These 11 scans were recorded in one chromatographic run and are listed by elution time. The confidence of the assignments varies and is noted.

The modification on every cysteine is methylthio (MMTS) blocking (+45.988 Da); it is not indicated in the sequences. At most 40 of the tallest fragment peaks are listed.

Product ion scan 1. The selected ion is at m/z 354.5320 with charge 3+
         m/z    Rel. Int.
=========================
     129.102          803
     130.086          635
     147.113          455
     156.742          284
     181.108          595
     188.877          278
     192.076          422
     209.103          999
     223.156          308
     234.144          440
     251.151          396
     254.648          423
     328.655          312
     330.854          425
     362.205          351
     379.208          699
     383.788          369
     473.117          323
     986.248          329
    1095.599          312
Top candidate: unknown

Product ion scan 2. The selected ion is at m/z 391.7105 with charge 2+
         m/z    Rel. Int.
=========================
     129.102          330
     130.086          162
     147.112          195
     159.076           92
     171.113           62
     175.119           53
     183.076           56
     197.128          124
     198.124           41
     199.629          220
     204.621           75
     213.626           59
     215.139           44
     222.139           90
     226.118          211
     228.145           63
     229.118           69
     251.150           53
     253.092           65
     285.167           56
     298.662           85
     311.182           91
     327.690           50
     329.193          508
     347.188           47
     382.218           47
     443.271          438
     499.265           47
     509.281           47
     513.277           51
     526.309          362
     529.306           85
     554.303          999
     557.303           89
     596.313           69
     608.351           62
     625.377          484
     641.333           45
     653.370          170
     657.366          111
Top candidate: none found

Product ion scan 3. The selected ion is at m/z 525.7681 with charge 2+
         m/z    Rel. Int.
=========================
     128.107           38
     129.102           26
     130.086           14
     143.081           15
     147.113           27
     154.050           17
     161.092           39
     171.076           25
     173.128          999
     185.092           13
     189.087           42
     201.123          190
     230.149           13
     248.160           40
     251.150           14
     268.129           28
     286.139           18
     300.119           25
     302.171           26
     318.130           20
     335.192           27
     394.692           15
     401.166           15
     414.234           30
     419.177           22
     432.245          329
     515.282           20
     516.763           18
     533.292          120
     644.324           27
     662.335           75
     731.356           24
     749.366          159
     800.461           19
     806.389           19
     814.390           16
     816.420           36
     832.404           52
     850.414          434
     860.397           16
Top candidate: unknown

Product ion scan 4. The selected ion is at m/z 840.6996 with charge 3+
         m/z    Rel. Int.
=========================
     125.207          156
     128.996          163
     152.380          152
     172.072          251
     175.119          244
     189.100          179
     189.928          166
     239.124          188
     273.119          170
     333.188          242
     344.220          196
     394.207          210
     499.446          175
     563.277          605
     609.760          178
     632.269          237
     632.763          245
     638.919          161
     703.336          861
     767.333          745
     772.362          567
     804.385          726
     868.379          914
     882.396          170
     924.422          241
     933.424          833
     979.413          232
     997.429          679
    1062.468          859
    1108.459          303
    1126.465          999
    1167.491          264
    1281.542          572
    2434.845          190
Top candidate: GNTSQLHGEENNLEETGM[+15.9949]TEASR (0.99)
Labelled peaks: 172.072 is b2+, 175.119 is y1+, 273.119 is b3+, 333.188 is y3+, 563.277 is y5+, 632.269 is b12-H2O++, 632.763 is b12-NH3++, 703.336 is y7-CH4SO+, 767.333 is y7+, 804.385 is y8-CH4SO+, 868.379 is y8+, 924.422 is b9+, 933.424 is y9-CH4SO+, 979.413 is b18++, 997.429 is y9+, 1062.468 is y10-CH4SO+, 1108.459 is y10-H2O+, 1126.465 is y10+, 1167.491 is b11+, 1281.542 is b12+

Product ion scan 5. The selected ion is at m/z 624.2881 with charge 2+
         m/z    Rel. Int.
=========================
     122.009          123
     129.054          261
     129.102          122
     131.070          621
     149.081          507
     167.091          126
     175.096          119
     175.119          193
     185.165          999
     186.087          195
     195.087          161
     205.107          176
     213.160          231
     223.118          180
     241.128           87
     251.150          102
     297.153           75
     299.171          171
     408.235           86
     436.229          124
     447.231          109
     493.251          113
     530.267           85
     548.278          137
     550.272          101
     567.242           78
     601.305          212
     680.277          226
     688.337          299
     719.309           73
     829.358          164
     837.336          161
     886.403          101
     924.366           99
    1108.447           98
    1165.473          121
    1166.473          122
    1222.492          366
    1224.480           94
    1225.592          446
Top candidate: no reliable match

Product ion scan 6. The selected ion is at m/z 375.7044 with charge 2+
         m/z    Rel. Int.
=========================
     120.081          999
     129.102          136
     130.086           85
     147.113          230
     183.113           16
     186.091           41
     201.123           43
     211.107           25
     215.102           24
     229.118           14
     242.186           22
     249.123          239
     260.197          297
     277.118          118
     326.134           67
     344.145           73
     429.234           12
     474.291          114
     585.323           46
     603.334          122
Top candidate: not identified

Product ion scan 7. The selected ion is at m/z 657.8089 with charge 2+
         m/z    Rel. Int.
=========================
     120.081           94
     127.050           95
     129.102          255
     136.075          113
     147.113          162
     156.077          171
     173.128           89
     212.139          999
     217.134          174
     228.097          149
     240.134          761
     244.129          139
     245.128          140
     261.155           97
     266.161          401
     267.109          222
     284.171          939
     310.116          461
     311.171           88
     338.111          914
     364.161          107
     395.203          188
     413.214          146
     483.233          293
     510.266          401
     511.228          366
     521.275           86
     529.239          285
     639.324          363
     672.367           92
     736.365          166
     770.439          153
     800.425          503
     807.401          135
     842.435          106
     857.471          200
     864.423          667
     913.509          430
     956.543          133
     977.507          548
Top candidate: none found

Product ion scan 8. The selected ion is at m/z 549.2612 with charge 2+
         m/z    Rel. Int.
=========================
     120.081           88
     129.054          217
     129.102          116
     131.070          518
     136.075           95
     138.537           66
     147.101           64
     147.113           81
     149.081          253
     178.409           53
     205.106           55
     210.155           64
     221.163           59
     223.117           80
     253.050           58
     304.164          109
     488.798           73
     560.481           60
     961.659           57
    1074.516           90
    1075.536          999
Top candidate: no peptide assigned

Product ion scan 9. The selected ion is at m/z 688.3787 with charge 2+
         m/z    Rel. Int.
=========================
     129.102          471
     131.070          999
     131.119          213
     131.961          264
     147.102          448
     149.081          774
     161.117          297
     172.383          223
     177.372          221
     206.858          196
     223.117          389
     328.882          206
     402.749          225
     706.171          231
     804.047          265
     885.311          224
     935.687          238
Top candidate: unidentified

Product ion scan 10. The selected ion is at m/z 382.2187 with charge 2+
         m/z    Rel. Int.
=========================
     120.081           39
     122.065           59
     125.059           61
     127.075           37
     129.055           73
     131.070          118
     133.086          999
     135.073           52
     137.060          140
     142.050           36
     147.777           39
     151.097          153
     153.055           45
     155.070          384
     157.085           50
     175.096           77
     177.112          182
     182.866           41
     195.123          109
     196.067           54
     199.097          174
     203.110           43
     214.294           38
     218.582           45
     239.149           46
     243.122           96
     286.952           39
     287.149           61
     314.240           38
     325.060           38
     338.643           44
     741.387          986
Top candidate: no peptide assigned

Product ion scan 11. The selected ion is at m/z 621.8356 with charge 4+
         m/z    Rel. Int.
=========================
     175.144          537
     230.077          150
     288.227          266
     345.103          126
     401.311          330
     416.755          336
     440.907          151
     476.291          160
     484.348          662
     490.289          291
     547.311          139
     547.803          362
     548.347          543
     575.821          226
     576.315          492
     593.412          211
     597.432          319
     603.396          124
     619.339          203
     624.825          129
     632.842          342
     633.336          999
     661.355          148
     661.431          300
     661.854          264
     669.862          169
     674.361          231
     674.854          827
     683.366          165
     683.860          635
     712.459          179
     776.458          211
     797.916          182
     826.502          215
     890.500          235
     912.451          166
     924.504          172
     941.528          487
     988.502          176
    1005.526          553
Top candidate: unknown

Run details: Organism(s): Marchantia polymorpha. Protease used: trypsin. Instrument used: Orbitrap Exploris 480. Fragmentation used: HCD.